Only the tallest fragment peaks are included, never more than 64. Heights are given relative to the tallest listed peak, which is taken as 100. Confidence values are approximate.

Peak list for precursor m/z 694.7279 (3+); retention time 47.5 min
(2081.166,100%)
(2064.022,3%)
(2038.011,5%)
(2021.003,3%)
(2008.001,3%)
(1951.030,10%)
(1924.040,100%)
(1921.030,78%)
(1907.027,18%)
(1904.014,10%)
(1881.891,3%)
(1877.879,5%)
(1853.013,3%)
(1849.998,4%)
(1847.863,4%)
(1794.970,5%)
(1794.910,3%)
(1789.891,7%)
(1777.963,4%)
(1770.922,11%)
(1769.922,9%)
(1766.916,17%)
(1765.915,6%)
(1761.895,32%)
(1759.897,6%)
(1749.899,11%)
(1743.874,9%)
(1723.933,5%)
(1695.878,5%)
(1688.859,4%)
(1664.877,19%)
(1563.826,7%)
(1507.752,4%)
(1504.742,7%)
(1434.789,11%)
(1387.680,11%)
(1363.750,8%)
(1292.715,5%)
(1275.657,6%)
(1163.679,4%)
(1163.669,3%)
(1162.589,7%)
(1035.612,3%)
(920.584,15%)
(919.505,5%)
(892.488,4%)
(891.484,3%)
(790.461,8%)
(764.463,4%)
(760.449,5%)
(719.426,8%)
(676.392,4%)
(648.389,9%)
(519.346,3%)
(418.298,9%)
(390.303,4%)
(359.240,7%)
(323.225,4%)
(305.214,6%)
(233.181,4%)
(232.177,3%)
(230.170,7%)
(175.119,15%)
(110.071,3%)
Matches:
  [TMTpro]-LTEAAEQN[Deamidated]K[TMTpro]EAIR 0.99
Elemental formula: C77[13C]14H154N20[15N]4O30; Theoretical neutral mass: 2081.1614 Da; Precursor mass error: +0.2 ppm; Explained intensity: 23%; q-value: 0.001; From protein: Neurofilament medium polypeptide (Nefm, P12839); Protein positions: 298-310; Organism: Rattus norvegicus; Precursor neutral mass: 2081.162 Da; Order not shown by the fragments: K9-E10
Fragment assignments: y1 at 175.119; y3 at 359.240; y5 at 920.584; y6 at 1035.612; y7 at 1163.669; y8 at 1292.715; y9 at 1363.750; y10 at 1434.789; y11 at 1563.826; y12 at 1664.877; b1 at 418.298; b2 at 519.346; b3 at 648.389; b4 at 719.426; b5 at 790.461; b6 at 919.505; b8 at 1162.589; b10 at 1723.933; b11 at 1794.970; a1 at 390.303; int QN[Deamidated]K[TMTpro] at 676.392; intact tag at 305.214

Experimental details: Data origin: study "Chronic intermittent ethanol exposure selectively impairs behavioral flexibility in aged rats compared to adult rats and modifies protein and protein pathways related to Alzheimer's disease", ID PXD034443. This sample is of Rattus norvegicus origin. Sample details: material: hippocampus; time: aged (70 weeks old at start); tmt mix: ethanol gavage and water gavage rats; fraction: 19. Digested with trypsin. Mass spectrometer: Q Exactive HF.